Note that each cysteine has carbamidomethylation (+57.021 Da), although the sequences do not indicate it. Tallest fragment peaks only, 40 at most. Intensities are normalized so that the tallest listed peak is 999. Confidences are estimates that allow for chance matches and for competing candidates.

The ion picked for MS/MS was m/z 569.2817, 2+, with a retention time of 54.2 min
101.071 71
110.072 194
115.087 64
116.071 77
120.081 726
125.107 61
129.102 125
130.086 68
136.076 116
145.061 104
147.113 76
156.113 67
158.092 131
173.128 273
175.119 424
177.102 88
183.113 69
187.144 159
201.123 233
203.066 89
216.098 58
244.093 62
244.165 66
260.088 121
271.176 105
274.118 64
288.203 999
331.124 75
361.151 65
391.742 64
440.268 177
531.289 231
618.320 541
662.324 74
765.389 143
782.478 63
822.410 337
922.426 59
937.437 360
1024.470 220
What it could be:
1. LSDGFSGADLR [99%]
Calculated mass: 1136.5462 Da
Precursor error: +2.3 ppm
Fragment ions:
101.071 71 ?
110.072 194 ?
115.087 64 ?
116.071 77 ?
120.081 726 imm F
125.107 61 ?
129.102 125 ?
130.086 68 ?
136.076 116 ?
145.061 104 internal SG
147.113 76 ?
156.113 67 ?
158.092 131 y_1-NH3
173.128 273 a_2
175.119 424 y_1
177.102 88 ?
183.113 69 b_2-H2O
187.144 159 ?
201.123 233 b_2
203.066 89 internal SD
216.098 58 internal SGA
244.093 62 internal GAD
244.165 66 ?
260.088 121 internal SDG
271.176 105 y_2-NH3
274.118 64 ?
288.203 999 y_2
331.124 75 internal SGAD
361.151 65 ?
391.742 64 ?
440.268 177 ?
531.289 231 y_5
618.320 541 y_6
662.324 74 ?
765.389 143 y_7
782.478 63 ?
822.410 337 y_8
922.426 59 ?
937.437 360 y_9
1024.470 220 y_10

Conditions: Organism of origin: Brugia malayi. Experimental condition: material: microfilariae; time: microfilariae; treatment: PNGase F deglycosylation in 18O water; extract: total tryptic peptides (no enrichment). Proteolytic enzyme: trypsin. Data were collected with HCD fragmentation on Q Exactive.